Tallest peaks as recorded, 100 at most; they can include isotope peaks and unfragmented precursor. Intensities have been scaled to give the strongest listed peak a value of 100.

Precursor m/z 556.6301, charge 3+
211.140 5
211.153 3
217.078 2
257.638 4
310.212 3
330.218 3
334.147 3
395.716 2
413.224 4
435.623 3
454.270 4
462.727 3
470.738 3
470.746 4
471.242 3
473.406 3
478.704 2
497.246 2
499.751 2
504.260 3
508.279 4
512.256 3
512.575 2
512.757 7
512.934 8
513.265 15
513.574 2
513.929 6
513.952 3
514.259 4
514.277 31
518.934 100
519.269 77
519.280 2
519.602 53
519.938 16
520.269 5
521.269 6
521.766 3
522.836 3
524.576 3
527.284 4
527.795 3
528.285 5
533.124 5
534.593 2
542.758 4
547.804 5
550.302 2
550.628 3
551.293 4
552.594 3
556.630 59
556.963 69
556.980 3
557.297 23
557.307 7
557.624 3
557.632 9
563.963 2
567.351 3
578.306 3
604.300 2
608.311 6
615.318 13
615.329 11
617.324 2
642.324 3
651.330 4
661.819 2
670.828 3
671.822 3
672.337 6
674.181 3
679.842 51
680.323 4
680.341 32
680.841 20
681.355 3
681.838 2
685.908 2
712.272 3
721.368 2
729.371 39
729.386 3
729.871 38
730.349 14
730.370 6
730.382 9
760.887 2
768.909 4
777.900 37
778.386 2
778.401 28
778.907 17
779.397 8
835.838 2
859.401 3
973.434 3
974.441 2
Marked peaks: y4 (514.277), y4²⁺ (257.638), y5 (615.318), y6 (730.349), y7 (859.401), y8 (973.434), y11²⁺ (651.330), y12²⁺ (679.842), y13²⁺ (729.371), y14²⁺ (777.900), y14³⁺ (518.934), b2 (211.140), b3 (310.212), b5 (454.270), b6 (567.351), b10²⁺ (527.284), y4-NH3 (497.246), y8-NH3²⁺ (478.704), y9-NH3²⁺ (542.758), y11-H2O²⁺ (642.324), y12-H2O²⁺ (670.828), b12-H2O²⁺ (617.324), precursor-H2O³⁺ (550.628), precursor³⁺ (556.630), y14³⁺ M+1 (519.269), y14³⁺ M+2 (519.602), y14³⁺ M+3 (519.938), precursor³⁺ M+1 (556.963), precursor³⁺ M+2 (557.297), precursor³⁺ M+3 (557.632), y12²⁺ M+1 (680.341), y12²⁺ M+2 (680.841), y13²⁺ M+1 (729.871), y13²⁺ M+2 (730.370), y14²⁺ M+1 (778.401), y14²⁺ M+2 (778.907), y8 M+1 (974.441)
Interpretation: IPVGSLKNEDTPNRQ, 0.99
Modified residues: none
Calculated monoisotopic mass: 1666.8638 Da
Error: +2.8 ppm
Cleavages seen: 11 of 14
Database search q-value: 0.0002
Species: Mus musculus
Order not shown by the fragments: P12-Q15

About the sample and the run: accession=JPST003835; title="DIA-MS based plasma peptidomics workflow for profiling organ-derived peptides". The analysed material came from Mus musculus. Endogenous peptide extraction from mouse plasma (6 µL equivalent) and organs (400 µg equivalent); timsTOF HT LC-MS with DDA and DIA acquisition; some liver DDA runs compare precursor charge ranges 1-5 and 2-5. Sample conditions: material: cerebellum; extract: endogenous peptide extract. The peptides were not produced by a protease digestion step. Instrument = timsTOF HT.